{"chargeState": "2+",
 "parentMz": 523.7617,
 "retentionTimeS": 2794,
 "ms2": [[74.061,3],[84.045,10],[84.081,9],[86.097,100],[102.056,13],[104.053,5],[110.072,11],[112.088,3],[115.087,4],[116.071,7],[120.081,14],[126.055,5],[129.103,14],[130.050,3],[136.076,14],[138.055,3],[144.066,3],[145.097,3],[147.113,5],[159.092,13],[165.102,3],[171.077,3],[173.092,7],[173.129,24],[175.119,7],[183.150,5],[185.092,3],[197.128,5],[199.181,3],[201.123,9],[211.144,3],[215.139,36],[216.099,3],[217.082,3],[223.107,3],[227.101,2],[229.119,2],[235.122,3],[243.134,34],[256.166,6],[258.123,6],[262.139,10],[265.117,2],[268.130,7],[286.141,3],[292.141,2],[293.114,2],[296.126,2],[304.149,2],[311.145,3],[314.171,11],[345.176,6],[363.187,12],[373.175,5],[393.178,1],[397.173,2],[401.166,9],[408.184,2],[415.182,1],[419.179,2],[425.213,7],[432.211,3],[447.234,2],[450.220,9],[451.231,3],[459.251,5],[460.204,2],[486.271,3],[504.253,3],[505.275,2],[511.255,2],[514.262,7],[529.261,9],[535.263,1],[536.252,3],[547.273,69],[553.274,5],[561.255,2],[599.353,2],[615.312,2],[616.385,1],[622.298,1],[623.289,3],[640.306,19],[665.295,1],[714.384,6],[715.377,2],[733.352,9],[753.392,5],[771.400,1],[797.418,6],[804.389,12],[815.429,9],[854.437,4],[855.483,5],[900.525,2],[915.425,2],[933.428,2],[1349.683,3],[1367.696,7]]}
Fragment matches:
74.061,Imm-T
84.045,Imm-E-H2O
84.081,Imm-K-NH3
86.097,Imm-L/I
102.056,Imm-E
129.103,y1-H2O+
147.113,y1+
159.092,Imm-W
185.092,int(PS)
215.139,a2+
217.082,int(TD)
243.134,b2+
258.123,int(AW)
262.139,y2+
268.130,int(PST-H2O)
286.141,int(PST)
314.171,b3+
345.176,y3-H2O+
363.187,y3+
401.166,int(PSTD)
432.211,y4-H2O+
450.220,y4+
529.261,y5-H2O+
547.273,y5+
733.352,y6+
804.389,y7+
915.425,y8-H2O+
933.428,y8+
Best match: LEAWPSTDK (confidence 99%)
Formula: C47H71N11O16
Precursor mass error: +0.8 ppm
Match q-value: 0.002
Source protein: Amelogenin, X isoform (AMELX, Q99217)
Protein positions: 176-184
Species: Homo sapiens

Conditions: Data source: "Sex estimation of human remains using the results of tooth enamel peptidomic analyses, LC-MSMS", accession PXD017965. The sample originates from Homo sapiens. Experimental condition: material: tooth enamel (archaeological remains). No protease was used to prepare these peptides. The instrument in this experiment was Q Exactive.